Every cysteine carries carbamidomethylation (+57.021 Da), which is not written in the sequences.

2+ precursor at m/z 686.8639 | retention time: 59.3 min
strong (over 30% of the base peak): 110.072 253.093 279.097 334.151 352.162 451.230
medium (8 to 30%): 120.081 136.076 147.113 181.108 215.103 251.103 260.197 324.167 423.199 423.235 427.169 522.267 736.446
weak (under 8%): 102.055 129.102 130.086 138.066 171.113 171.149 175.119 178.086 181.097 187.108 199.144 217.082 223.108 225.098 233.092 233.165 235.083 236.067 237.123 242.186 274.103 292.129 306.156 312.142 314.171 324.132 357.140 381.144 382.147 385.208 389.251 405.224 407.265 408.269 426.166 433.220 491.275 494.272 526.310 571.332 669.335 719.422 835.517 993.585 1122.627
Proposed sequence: YSEGTVPLHTLR, very likely
Modifications: none | Calculated mass: 1371.7147 Da | Cleavages seen: 7 of 11 | Source protein: Small ribosomal subunit protein uS3 (rpsC, P66552) | Protein positions: 167-178 | Protein's organism: Staphylococcus aureus | Measured neutral mass: 1371.713 Da | Peptide ends: one end was not made by the enzyme | Order not fixed by the main ion series: Y1-S2, G4-T5, P7-L8, T10-L11
Matched peaks: 102.06 imm. E, 110.07 imm. H, 136.08 imm. Y, 175.12 y1, 223.11 a2, 233.09 b2-H2O, 251.10 b2, 274.10 int. SEG, 389.25 y3, 526.31 y4, 719.42 y6-NH3, 736.45 y6, 835.52 y7, 993.59 y9, 1122.63 y10

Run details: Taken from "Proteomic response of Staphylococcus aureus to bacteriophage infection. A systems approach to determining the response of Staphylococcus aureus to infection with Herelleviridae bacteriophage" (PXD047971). Sample species: Staphylococcus aureus. The study asks how a phage-resistant clinical Staphylococcus aureus strain of sequence type 239 responds to infection with a Herelleviridae phage. Exponential cultures were either infected with phage vB_SauM-515A1 at MOI 10 or left uninfected for 30 min, in three biological replicates, and analysed by proteomics alongside transcriptomics. Recorded for this sample: strain: SA191REV (sequence type 239); material: cells; medium: LB. Digest: trypsin. Tandem mass spectra were obtained on Q Exactive HF.